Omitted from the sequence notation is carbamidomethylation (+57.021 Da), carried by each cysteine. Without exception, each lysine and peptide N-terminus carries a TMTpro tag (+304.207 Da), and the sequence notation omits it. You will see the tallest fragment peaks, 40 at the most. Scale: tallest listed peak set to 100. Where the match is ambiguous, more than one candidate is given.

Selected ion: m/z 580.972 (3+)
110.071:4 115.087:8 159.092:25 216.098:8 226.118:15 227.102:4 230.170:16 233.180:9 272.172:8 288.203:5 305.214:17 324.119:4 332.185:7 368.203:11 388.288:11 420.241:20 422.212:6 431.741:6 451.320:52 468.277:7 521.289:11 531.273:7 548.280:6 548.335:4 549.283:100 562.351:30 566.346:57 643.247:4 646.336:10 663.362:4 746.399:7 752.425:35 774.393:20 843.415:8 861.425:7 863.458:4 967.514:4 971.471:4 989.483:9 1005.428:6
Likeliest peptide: DEPQSQWDK
Chance of being right: 0.99
Modifications: only the fixed ones
Molecular formula: C64[13C]14H119N15[15N]4O25
Matched intensity: 77%
Bonds covered: 8 of 8
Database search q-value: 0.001
From protein: Apolipoprotein A-I (Apoa1, Q00623)
Position in protein: 25-33
Organism: Mus musculus
Cleavage: one end was not made by the enzyme
Order taken from the database: none
Assigned peaks: 549.283 b2; 566.346 y2; 451.320 y1; 752.425 y3; 159.092 Imm-W; 774.393 b4; 420.241 b1; 305.214 tag ion; 226.118 PQ internal; 521.289 a2; 368.203 y3-17(2+); 646.336 b3; 989.483 b6; 843.415 b5-18; 216.098 QS internal; 531.273 b2-18; 861.425 b5; 746.399 a4; 431.741 y4-18(2+); 548.335 y2-18; 863.458 y4-17; 971.471 b6-18; 967.514 y5; 227.102 EP internal

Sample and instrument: Source organism: Mus musculus. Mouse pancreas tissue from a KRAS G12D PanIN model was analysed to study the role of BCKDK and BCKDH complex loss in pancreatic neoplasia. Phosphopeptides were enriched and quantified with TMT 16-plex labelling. Sample details: material: pancreas tissue; extract: phosphopeptide enrichment (Fe-NTA). The digesting enzyme was trypsin. MS instrument: Orbitrap Fusion Lumos | fragmentation: HCD.